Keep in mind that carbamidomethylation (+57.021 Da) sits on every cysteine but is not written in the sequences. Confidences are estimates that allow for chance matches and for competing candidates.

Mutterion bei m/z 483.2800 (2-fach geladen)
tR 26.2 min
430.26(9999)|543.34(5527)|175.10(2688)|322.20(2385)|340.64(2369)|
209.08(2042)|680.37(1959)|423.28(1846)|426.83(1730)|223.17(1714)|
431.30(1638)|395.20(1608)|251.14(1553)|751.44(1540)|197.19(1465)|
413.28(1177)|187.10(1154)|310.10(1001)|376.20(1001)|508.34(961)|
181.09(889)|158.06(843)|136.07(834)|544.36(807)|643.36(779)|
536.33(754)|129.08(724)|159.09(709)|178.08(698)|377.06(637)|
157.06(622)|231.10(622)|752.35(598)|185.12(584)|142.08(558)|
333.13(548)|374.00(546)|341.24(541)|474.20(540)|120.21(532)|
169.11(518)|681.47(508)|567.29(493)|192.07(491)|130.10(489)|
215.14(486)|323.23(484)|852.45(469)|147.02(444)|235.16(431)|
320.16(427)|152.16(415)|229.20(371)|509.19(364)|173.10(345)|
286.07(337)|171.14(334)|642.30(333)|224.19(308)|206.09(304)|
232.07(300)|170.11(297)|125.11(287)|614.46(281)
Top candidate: LTAHLPSAR
How sure: 99%
Monoisotopic mass: 964.5454 Da | Precursor error: +0.0 ppm | Matched intensity: 59% | Bond coverage: 7 of 8 | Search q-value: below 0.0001 | Taxon: Mycolicibacterium smegmatis | Observed mass: 964.545 Da | Order not shown by the fragments: S7-A8
Marked peaks:
430.26(9999) y4|543.34(5527) y5|175.10(2688) y1|322.20(2385) n/a|340.64(2369) y6++|
209.08(2042) n/a|680.37(1959) y6|423.28(1846) b4|426.83(1730) y8++|223.17(1714) n/a|
431.30(1638) y4 M+1|395.20(1608) n/a|251.14(1553) n/a|751.44(1540) y7|197.19(1465) b2-H2O|
413.28(1177) y4-NH3|187.10(1154) a2|310.10(1001) n/a|376.20(1001) y7++|508.34(961) a5|
181.09(889) n/a|158.06(843) y1-NH3|136.07(834) n/a|544.36(807) y5 M+1|643.36(779) n/a|
536.33(754) b5|129.08(724) n/a|159.09(709) n/a|178.08(698) n/a|377.06(637) n/a|
157.06(622) n/a|231.10(622) n/a|752.35(598) y7 M+1|185.12(584) n/a|142.08(558) n/a|
333.13(548) y3|374.00(546) n/a|341.24(541) n/a|474.20(540) n/a|120.21(532) n/a|
169.11(518) n/a|681.47(508) y6 M+1|567.29(493) n/a|192.07(491) n/a|130.10(489) n/a|
215.14(486) b2|323.23(484) n/a|852.45(469) y8|147.02(444) n/a|235.16(431) n/a|
320.16(427) n/a|152.16(415) n/a|229.20(371) y2-NH3|509.19(364) n/a|173.10(345) n/a|
286.07(337) n/a|171.14(334) n/a|642.30(333) n/a|224.19(308) n/a|206.09(304) n/a|
232.07(300) n/a|170.11(297) n/a|125.11(287) n/a|614.46(281) n/a

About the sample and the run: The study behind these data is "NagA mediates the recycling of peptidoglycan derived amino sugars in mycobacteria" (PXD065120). The sample was obtained from Mycolicibacterium smegmatis. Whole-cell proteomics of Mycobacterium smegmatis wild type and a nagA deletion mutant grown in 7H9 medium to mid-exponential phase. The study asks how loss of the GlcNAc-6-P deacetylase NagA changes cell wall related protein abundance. The sample: material: whole cells; medium: Middlebrook 7H9; time: mid-exponential phase (OD600 0.8); genotype: nagA deletion mutant. Protease used: trypsin. Which instrument? Orbitrap Fusion. Low-resolution MS/MS; allow 0.5 m/z on fragment masses.